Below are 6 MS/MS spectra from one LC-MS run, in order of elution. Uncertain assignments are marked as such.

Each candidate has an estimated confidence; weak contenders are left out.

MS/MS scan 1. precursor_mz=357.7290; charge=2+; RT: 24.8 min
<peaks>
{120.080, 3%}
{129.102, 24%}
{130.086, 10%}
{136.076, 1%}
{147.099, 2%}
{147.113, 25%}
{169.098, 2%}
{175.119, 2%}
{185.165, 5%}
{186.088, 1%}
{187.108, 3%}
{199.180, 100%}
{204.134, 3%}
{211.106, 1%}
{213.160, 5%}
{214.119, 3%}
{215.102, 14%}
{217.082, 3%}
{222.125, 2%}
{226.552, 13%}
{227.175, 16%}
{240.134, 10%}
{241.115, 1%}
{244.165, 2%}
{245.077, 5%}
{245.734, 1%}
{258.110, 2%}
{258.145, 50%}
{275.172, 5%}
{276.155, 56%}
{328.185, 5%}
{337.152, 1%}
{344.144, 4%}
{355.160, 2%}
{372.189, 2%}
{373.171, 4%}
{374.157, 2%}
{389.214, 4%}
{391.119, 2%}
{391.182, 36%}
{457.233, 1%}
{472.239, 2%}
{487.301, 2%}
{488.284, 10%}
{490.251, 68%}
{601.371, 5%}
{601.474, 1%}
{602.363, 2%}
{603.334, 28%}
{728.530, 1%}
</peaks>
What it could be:
1. IIVNAGK	0.99
Modified residues: none
Molecular formula: C32H59N9O9
Theoretical neutral mass: 713.4436 Da
Precursor neutral mass: 713.443 Da
Cleavage: one end was not made by the enzyme
Order not shown by the fragments: none
Assigned peaks: 129.10 (y1-H2O); 130.09 (y1-NH3); 147.11 (y1); 185.17 (int IV-CO); 186.09 (int NA); 187.11 (y2-NH3); 199.18 (a2); 204.13 (y2); 213.16 (int IV); 214.12 (int VN); 227.18 (b2); 258.15 (y3-NH3); 275.17 (y3); 372.19 (y4-NH3); 389.21 (y4); 488.28 (y5); 601.37 (y6)

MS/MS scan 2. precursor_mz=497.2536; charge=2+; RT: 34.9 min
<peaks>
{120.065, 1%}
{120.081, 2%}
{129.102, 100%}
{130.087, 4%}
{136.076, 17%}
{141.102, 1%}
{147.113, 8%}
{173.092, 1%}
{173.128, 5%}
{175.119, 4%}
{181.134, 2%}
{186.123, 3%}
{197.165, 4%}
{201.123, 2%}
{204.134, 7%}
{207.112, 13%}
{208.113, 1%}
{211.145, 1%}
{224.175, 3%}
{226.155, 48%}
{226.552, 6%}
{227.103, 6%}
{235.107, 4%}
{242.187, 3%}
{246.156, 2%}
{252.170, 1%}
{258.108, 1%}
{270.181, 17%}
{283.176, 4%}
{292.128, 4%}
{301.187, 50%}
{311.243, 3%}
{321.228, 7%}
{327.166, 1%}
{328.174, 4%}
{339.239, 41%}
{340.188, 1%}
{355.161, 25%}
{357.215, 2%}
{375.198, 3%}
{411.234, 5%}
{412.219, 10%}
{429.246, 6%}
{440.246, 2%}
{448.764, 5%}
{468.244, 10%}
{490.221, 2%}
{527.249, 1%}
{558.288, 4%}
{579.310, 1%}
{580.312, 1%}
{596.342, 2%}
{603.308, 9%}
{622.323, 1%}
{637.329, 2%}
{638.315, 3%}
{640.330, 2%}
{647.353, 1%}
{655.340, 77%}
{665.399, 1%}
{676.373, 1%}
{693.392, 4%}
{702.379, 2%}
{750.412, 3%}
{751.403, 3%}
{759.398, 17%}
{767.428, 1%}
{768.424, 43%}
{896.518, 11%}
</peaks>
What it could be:
1. AYGVIDEAR	0.90
Modified residues: none
Molecular formula: C43H68N12O15
Theoretical neutral mass: 992.4927 Da
Precursor neutral mass: 992.493 Da
Cleavage: one end was not made by the enzyme
Order not shown by the fragments: A1-Y2
Assigned peaks: 136.08 (immonium Y); 175.12 (y1); 207.11 (a2); 235.11 (b2); 246.16 (y2); 292.13 (b3); 375.20 (y3); 490.22 (y4); 603.31 (y5); 702.38 (y6); 759.40 (y7)

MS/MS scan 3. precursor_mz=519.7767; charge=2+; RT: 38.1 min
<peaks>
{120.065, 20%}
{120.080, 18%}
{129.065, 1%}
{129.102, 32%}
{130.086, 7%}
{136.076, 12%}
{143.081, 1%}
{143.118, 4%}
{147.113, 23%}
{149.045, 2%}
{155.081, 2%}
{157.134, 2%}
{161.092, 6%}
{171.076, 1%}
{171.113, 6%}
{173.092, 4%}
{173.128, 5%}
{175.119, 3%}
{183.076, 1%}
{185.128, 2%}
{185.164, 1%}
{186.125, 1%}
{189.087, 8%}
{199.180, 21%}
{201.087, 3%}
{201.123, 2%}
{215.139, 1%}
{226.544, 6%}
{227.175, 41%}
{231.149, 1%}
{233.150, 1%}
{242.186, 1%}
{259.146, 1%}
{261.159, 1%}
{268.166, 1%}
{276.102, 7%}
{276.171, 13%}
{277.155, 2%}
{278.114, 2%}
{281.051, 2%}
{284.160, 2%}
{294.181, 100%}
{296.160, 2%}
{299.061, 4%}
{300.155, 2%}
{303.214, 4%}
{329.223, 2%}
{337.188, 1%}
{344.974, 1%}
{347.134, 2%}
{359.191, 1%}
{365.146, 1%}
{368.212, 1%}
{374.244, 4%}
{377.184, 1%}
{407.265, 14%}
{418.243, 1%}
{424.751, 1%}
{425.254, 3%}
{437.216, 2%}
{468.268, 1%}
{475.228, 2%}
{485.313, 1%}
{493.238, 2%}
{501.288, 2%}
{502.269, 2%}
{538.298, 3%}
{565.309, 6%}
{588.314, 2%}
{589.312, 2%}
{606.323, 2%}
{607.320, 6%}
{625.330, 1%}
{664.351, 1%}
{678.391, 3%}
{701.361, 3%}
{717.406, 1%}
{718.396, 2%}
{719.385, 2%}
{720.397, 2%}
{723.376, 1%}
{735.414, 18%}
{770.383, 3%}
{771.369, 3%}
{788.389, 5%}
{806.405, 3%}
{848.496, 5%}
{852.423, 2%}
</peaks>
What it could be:
1. EALKNYSIT	0.65
2. something unlisted	0.35
Precursor neutral mass: 1037.539 Da
Assigned peaks: 120.07 (y1); 136.08 (immonium Y); 173.09 (a2); 183.08 (b2-H2O); 201.09 (b2); 215.14 (y2-H2O); 233.15 (y2); 296.16 (b3-H2O); 538.30 (b5-H2O); 701.36 (b6-H2O); 788.39 (b7-H2O); 806.41 (b7)

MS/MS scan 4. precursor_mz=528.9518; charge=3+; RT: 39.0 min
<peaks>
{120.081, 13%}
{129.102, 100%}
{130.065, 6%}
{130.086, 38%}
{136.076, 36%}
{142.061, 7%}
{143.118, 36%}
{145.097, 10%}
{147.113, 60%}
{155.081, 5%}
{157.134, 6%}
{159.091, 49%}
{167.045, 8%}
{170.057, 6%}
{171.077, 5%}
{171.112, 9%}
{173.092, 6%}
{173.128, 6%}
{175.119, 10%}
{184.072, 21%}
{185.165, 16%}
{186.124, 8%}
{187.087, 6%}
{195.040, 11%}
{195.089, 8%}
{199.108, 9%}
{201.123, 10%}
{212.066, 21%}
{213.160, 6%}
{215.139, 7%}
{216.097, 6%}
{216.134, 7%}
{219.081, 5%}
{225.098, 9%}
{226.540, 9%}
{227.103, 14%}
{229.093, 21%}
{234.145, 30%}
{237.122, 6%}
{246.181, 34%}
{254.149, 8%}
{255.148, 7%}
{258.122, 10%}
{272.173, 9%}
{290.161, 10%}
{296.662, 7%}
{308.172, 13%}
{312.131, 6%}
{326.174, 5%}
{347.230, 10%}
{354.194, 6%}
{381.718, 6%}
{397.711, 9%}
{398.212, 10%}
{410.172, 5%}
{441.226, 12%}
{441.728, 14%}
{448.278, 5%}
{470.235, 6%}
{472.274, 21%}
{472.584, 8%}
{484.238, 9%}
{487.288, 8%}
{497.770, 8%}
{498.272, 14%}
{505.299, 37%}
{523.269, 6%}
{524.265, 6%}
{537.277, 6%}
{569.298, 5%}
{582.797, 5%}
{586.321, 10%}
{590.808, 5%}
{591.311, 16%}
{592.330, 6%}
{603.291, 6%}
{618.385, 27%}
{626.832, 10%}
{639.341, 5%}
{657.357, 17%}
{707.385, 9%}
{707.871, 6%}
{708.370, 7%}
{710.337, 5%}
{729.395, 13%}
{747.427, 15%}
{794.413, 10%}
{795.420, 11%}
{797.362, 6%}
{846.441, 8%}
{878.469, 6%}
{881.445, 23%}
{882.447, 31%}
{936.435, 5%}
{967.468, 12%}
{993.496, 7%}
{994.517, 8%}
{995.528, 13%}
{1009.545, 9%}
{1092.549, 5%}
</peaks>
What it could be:
1. GLHGKVDMEIGTLSK	0.99
Modified residues: none
Molecular formula: C68H117N19O22S
Theoretical neutral mass: 1583.8341 Da
Precursor neutral mass: 1583.834 Da
Cleavage: one end was not made by the enzyme
Order not shown by the fragments: G1-L2, G4-K5
Assigned peaks: 129.10 (y1-H2O); 130.09 (y1-NH3); 143.12 (a2); 147.11 (y1); 171.11 (b2); 216.13 (y2-H2O); 234.15 (y2); 290.16 (b3-H2O); 308.17 (b3); 347.23 (y3); 354.19 (b7++); 448.28 (y4); 484.24 (b9++); 487.29 (y5-H2O); 505.30 (y5); 523.27 (parent-NH3+++); 569.30 (b11++); 618.39 (y6); 639.34 (y12++); 707.39 (b7); 707.87 (y13++); 708.37 (y13++ iso1); 747.43 (y7); 878.47 (y8); 967.47 (b9); 993.50 (y9); 1092.55 (y10)

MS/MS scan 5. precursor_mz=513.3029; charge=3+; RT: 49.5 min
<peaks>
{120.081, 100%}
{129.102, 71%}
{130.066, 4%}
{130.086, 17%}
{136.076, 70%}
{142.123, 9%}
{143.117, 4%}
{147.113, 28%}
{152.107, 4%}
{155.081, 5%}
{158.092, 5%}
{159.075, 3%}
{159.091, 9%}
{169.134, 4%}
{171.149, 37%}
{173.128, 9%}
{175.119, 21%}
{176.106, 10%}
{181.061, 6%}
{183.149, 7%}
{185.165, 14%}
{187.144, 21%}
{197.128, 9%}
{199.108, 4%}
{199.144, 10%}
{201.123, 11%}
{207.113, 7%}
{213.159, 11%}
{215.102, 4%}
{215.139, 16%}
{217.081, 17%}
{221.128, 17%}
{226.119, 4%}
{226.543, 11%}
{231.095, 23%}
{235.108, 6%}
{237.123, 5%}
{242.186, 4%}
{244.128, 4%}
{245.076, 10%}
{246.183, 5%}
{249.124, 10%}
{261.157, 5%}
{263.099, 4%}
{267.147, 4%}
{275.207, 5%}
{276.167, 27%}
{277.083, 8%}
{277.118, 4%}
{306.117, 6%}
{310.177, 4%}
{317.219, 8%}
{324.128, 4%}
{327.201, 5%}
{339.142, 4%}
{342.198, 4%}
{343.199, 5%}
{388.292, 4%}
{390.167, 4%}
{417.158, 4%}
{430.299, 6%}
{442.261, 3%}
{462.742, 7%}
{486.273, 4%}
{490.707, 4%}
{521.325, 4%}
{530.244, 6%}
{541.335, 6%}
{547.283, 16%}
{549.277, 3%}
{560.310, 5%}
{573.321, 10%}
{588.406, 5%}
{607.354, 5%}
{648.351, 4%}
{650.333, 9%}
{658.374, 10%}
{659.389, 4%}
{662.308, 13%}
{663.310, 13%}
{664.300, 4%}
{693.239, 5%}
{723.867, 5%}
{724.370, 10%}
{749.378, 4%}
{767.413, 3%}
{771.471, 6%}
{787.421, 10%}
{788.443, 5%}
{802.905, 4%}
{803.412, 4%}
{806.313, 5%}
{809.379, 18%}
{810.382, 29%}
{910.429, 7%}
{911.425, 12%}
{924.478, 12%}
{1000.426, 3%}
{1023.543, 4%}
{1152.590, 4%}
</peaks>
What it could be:
1. VVKVDPENNLIAVK	0.90
Modified residues: none
Molecular formula: C69H120N18O21
Theoretical neutral mass: 1536.8875 Da
Precursor neutral mass: 1536.887 Da
Cleavage: one end was not made by the enzyme
Order not shown by the fragments: K3-D5, P6-E7, N8-L10
Assigned peaks: 129.10 (y1-H2O); 130.09 (y1-NH3); 147.11 (y1); 171.15 (a2); 199.14 (b2); 246.18 (y2); 317.22 (y3); 430.30 (y4); 541.34 (b5); 771.47 (y7)

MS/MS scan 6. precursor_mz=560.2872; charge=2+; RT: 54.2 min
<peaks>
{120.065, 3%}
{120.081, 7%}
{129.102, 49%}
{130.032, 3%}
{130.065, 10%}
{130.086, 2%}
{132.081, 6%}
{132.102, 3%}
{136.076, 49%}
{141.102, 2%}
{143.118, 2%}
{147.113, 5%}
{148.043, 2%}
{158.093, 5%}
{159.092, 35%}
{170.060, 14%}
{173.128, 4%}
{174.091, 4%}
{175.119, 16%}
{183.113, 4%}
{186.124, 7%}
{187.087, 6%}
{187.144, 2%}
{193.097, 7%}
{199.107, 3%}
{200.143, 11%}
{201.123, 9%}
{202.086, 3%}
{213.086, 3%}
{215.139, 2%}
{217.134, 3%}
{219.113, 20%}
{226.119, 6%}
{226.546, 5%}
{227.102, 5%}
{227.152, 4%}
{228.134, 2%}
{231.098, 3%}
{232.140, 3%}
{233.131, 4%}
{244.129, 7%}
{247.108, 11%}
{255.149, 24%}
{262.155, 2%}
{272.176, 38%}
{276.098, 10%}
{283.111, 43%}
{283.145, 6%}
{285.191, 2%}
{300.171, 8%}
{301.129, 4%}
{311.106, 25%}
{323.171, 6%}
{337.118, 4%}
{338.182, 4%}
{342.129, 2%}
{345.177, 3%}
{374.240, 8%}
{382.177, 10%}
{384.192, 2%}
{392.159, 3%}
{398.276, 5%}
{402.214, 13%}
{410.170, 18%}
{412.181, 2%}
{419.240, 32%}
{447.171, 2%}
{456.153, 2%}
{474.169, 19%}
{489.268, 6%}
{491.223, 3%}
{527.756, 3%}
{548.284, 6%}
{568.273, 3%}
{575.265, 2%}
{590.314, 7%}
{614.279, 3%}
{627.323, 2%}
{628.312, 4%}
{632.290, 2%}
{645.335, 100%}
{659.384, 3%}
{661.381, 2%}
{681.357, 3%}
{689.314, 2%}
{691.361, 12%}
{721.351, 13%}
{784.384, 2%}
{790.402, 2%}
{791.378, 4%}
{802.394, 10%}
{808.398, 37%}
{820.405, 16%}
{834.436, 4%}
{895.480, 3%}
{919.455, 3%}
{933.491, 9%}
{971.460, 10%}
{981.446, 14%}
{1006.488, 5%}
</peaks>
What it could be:
1. WLETTDKGGL	0.99
Modified residues: none
Molecular formula: C50H78N12O17
Theoretical neutral mass: 1118.5608 Da
Precursor neutral mass: 1118.560 Da
Cleavage: one end was not made by the enzyme
Order not shown by the fragments: K7-G9
Assigned peaks: 132.10 (y1); 159.09 (immonium W); 228.13 (y3-H2O); 272.18 (a2); 300.17 (b2); 374.24 (y4); 489.27 (y5); 590.31 (y6); 691.36 (y7); 802.39 (y8-H2O); 820.41 (y8); 933.49 (y9)

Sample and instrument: Sample from Fervidobacterium pennivorans DSM 9078. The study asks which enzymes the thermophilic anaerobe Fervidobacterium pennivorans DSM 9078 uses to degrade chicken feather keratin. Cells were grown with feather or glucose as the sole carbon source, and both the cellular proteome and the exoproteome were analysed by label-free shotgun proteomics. Proteins were extracted by bead-beating, briefly run into SDS-PAGE as a single band, alkylated and digested with trypsin. Peptides were analysed on an Orbitrap Exploris 480 in data-dependent mode and quantified by spectral counting. The digesting enzyme was trypsin. The instrument used was Orbitrap Exploris 480.